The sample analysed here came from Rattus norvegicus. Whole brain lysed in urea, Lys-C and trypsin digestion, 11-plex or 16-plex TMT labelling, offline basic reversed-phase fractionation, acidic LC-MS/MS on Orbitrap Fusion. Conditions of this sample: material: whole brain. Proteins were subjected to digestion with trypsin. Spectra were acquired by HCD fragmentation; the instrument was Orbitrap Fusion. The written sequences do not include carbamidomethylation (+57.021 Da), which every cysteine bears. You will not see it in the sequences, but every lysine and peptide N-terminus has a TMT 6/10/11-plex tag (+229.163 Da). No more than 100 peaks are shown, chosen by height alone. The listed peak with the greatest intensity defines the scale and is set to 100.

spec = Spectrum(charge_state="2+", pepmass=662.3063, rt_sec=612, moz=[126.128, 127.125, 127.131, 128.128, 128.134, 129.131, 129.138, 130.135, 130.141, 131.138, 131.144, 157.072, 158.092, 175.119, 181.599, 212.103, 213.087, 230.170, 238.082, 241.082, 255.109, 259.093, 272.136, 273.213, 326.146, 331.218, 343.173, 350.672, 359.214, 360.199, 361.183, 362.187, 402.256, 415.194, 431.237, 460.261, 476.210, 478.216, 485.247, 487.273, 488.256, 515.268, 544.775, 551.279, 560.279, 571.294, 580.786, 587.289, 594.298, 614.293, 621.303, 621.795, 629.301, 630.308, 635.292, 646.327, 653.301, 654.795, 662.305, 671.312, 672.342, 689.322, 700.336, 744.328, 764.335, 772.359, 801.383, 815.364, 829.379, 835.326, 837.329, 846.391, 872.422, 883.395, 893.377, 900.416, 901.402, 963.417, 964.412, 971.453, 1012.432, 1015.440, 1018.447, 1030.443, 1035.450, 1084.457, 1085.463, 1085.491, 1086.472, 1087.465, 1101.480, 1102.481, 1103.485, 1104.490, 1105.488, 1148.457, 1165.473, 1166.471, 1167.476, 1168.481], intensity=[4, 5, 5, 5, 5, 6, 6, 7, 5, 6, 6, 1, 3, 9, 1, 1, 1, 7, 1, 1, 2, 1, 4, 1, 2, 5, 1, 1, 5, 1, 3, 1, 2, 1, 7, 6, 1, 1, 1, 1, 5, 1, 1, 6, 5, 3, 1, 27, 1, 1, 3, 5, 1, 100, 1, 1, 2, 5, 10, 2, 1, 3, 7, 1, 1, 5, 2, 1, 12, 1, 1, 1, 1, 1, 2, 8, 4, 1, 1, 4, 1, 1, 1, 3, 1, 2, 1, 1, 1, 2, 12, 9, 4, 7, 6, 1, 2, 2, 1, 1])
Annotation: [(126.128, "tag reporter"), (127.125, "tag reporter"), (127.131, "tag reporter"), (128.128, "tag reporter"), (128.134, "tag reporter"), (129.131, "tag reporter"), (129.138, "tag reporter"), (130.135, "tag reporter"), (130.141, "tag reporter"), (131.138, "tag reporter"), (131.144, "tag reporter"), (158.092, "y1-NH3"), (175.119, "y1"), (230.170, "cleaved tag"), (272.136, "y2-NH3"), (331.218, "a1"), (343.173, "y3-NH3"), (359.214, "b1"), (360.199, "y3"), (431.237, "y4"), (460.261, "a2"), (488.256, "b2"), (560.279, "y5"), (571.294, "b3-CH4SO"), (630.308, "parent-CH4SO^2+"), (635.292, "b3"), (653.301, "parent-H2O^2+"), (662.305, "parent^2+"), (671.312, "y6-H2O"), (689.322, "y6"), (700.336, "b4-CH4SO"), (764.335, "b4"), (772.359, "y7-CH4SO"), (829.379, "b5-CH4SO"), (893.377, "b5"), (900.416, "b6-CH4SO"), (901.402, "y8-CH4SO"), (964.412, "b6"), (971.453, "b7-CH4SO"), (1035.450, "b7"), (1085.491, "b8-CH4SO")]
Assignment: EEM(ox)EEAANR
Confidence: 0.99
Modifications: oxidation on M3 | Formula: C49[13C]4H87N14[15N]O22S | Calculated monoisotopic mass: 1322.5975 Da | Explained intensity: 67% | Cleavages seen: 8 of 8 | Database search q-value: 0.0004 | Neutral mass: 1322.598 Da